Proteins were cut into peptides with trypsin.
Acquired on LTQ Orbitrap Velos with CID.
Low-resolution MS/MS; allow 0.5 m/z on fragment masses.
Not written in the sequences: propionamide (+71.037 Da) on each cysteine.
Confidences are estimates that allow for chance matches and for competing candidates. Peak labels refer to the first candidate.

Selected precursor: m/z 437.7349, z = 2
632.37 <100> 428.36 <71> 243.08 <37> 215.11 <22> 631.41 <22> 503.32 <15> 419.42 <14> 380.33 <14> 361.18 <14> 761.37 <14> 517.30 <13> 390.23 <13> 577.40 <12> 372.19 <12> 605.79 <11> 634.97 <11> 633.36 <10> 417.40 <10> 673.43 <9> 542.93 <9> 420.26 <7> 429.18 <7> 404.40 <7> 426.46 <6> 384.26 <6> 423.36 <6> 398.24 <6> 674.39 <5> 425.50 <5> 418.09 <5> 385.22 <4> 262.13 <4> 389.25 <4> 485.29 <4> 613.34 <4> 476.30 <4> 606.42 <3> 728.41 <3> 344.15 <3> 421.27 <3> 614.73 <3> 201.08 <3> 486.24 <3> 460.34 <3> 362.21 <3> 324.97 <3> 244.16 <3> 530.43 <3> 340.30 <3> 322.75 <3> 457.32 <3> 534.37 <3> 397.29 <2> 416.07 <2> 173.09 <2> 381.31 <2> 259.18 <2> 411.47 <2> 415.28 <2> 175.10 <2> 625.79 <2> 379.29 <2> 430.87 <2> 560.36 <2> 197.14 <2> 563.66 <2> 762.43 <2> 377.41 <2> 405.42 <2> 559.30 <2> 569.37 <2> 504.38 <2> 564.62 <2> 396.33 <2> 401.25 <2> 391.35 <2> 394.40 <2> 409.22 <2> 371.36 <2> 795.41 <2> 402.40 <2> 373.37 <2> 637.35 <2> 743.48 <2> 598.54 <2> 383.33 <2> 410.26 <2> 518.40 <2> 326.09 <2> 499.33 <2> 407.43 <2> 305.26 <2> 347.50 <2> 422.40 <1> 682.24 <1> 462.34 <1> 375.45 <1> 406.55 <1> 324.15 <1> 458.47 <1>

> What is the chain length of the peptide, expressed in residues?
Number of residues: 7.

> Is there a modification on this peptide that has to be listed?
No modification to report.

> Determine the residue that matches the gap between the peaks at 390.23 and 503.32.
Gap of 113.09 observed, consistent with residue mass 113.08 for leucine or isoleucine (L/I).

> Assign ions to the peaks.
175.10 = y1, 262.13 = y2, 390.23 = y3, 503.32 = y4, 632.37 = y5, 761.37 = y6, 243.08 = b2, 372.19 = b3, 613.34 = b5, 215.11 = a2, 344.15 = a3, 457.32 = a4, 428.36 = precursor-H2O^2, 373.37 = b3 13C, 391.35 = y3 13C, 504.38 = y4 13C, 633.36 = y5 13C, 762.43 = y6 13C

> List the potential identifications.
IEEIQSR
How sure: almost certain, 99%
Not ruled out: none